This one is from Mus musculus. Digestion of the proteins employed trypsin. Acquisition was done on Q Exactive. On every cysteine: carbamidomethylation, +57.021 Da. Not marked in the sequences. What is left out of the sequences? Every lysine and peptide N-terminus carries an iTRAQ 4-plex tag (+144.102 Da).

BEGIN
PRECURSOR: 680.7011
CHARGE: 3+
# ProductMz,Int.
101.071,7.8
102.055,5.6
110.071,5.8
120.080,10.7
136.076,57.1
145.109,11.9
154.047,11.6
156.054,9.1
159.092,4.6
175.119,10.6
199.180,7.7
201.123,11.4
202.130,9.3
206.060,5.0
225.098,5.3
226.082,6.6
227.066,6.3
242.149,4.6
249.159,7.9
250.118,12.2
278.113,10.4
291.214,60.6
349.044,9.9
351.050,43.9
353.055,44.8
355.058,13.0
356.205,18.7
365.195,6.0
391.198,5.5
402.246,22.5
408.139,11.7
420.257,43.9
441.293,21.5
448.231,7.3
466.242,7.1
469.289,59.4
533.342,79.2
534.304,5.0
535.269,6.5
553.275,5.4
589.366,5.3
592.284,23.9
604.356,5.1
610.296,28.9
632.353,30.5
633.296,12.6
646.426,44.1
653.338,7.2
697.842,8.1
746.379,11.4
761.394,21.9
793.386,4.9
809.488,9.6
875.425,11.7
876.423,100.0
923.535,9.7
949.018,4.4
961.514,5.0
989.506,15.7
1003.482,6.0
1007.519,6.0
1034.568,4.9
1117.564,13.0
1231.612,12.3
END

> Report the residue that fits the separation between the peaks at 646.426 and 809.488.
Taking the difference yields 163.062, in agreement with tyrosine (Y), residue mass 163.063.

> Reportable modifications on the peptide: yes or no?
No, there is none to report.

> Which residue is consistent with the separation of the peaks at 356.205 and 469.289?
Delta = 113.084; match: leucine or isoleucine (L/I) (residue mass 113.084).

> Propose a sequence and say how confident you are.
GPGIYEDLQNYILEK (prob. 99%)

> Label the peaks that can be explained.
mz,ion
291.21,y1
420.26,y2
533.34,y3
646.43,y4
809.49,y5
923.54,y6
202.13,b1
356.21,b3
469.29,b4
632.35,b5
761.39,b6
876.42,b7
989.51,b8
1117.56,b9
1231.61,b10
402.25,y2-H2O
1034.57,y7-NH3
441.29,a4
604.36,a5
961.51,a8
242.15,internal LQ
250.12,internal NY-CO
278.11,internal NY
391.20,internal NYI
408.14,internal YED
101.07,immonium Q
102.06,immonium E
136.08,immonium Y
145.11,tag ion

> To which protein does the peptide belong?
Thioredoxin-related transmembrane protein 4 (Tmx4, Q8C0L0), residues 120 to 134.

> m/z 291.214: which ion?
You are looking at y1 at m/z 291.214, which corresponds to the last residue (K), charge 1+.

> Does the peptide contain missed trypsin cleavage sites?
No.